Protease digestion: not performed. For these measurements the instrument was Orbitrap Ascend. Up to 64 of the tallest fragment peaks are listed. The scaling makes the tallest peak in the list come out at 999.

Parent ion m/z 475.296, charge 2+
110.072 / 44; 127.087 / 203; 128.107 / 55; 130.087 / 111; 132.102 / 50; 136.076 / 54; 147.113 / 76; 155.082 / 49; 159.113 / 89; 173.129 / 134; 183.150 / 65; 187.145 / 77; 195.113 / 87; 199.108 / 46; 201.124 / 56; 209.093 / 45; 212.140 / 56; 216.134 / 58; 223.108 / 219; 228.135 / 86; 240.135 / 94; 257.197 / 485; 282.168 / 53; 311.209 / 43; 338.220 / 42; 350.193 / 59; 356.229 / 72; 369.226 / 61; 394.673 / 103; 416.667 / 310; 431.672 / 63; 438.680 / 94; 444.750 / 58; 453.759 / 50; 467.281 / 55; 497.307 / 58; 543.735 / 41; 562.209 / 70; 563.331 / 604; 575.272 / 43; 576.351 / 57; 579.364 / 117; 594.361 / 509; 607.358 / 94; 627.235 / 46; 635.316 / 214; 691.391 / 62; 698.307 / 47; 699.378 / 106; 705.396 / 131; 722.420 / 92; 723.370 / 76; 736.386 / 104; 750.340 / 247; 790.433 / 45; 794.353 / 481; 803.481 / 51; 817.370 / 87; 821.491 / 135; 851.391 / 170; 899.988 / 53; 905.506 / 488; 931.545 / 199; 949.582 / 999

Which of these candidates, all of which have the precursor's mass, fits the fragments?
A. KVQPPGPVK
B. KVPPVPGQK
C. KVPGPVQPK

A, i.e. KVQPPGPVK.

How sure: near certain
Peak assignments: 147.113 y1+ | 497.307 y5+ | 594.361 y6+ | 722.420 y7+ | 821.491 y8+ | 356.229 b3+ | 607.358 b6+ | 803.481 b8+ | 130.087 y1-NH3+ | 705.396 y7-NH3+ | 338.220 b3-H2O+ | 579.364 a6+ | 949.582 parent+